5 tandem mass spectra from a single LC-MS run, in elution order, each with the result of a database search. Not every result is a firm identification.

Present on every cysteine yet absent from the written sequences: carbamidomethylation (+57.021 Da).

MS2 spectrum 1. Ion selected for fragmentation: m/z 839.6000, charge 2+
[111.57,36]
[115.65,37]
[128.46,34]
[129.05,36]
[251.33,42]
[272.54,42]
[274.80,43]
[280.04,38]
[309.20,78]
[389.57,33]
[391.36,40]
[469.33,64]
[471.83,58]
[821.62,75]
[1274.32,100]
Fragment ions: none made
Call: no peptide assigned
Precursor neutral mass: 1677.185 Da

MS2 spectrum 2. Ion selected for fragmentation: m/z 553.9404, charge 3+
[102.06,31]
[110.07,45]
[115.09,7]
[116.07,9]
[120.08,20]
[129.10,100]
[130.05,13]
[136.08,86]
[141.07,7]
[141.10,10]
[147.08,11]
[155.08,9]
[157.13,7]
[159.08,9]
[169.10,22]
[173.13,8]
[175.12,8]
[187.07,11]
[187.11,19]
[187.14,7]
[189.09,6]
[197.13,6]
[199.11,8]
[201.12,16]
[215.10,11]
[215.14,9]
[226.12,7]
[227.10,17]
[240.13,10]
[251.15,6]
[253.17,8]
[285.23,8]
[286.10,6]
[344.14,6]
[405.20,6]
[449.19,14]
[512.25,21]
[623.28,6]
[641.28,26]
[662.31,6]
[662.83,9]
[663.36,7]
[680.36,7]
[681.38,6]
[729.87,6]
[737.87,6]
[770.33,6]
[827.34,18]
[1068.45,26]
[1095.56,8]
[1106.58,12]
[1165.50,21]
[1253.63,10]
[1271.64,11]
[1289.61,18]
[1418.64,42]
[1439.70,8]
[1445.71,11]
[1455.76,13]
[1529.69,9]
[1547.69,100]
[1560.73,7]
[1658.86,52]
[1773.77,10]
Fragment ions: none made
Call: unassigned
Precursor neutral mass: 1658.799 Da

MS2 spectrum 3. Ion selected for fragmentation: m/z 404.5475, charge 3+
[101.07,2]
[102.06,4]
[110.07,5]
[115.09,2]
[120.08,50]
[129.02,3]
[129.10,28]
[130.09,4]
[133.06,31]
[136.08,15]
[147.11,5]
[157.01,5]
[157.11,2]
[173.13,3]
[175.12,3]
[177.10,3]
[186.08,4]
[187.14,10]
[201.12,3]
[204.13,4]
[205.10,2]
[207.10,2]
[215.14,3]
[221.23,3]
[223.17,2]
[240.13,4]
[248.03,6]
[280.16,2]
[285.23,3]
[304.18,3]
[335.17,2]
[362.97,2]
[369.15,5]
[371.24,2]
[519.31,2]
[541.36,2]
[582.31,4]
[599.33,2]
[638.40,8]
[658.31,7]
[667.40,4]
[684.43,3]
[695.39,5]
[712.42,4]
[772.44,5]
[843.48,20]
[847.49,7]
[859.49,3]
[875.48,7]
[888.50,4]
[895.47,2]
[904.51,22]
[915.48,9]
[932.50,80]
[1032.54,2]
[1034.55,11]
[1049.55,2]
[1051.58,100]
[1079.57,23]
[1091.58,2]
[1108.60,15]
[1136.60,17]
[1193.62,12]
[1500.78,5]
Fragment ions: {"imm. Q": 101.07, "imm. F": 120.08, "y2": 133.06, "imm. Y": 136.08, "internal-GF-CO": 177.10, "internal-TL-CO": 187.14, "internal-GF": 205.10, "internal-TL": 215.14, "internal-RTL": 371.24, "b5-NH3": 582.31, "b5": 599.33, "a6": 684.43, "b6-NH3": 695.39, "b6": 712.42, "a7": 847.49, "b7": 875.48, "a8": 904.51, "b8-NH3": 915.48, "b8": 932.50, "a9": 1051.58, "b9": 1079.57, "a10": 1108.60, "b10": 1136.60}
Call: RQGRTLYGFGG
Confidence: good
Competing matches: none
Precursor neutral mass: 1210.621 Da

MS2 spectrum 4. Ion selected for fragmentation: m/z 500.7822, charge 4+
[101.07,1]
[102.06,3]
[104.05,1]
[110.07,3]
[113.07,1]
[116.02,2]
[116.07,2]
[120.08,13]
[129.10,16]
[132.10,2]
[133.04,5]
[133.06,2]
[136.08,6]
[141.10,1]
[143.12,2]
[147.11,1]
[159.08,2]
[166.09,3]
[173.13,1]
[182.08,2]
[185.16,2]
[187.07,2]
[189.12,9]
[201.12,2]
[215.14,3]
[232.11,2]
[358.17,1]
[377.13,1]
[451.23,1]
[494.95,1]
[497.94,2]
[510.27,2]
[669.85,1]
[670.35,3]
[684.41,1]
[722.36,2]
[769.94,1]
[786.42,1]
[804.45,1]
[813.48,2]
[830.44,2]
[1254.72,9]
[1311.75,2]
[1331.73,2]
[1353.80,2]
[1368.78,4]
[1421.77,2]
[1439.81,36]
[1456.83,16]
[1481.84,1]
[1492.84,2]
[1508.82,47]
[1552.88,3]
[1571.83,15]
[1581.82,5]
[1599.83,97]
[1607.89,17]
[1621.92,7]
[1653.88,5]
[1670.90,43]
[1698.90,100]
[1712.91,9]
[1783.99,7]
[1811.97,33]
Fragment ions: {"imm. E": 102.06, "imm. C(cam)": 133.04, "y2": 189.12, "b11": 1254.72, "b12": 1311.75, "b14": 1439.81, "a15": 1571.83, "b15-H2O": 1581.82, "b15": 1599.83, "a16": 1670.90, "b16": 1698.90, "a17": 1783.99, "b17": 1811.97}
Call: SRRAEEKIKGVGGACVLVA
Confidence: good
Competing matches: none
Precursor neutral mass: 1999.100 Da

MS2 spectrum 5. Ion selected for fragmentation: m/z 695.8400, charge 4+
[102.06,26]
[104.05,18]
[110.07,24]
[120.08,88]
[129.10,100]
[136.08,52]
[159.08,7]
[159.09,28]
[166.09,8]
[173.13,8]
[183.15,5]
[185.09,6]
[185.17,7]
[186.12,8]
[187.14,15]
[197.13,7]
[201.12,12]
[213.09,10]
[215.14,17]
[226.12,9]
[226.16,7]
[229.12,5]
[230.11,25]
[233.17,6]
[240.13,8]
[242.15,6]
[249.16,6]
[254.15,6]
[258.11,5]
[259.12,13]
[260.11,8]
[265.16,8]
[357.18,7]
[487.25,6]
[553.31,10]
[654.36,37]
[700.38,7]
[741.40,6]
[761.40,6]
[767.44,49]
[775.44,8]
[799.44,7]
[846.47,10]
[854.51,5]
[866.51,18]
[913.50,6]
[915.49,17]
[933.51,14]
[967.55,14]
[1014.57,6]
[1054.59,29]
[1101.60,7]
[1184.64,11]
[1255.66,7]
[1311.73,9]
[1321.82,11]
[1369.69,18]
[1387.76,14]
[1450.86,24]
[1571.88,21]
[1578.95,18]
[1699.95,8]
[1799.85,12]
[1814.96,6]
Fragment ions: none made
Call: unidentified
Precursor neutral mass: 2779.331 Da

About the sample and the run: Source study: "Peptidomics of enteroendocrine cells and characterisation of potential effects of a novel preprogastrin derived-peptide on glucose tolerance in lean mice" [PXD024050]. The origin of the sample is Mus musculus. Digestion protocol: none (no protease). MS/MS acquired on Q Exactive.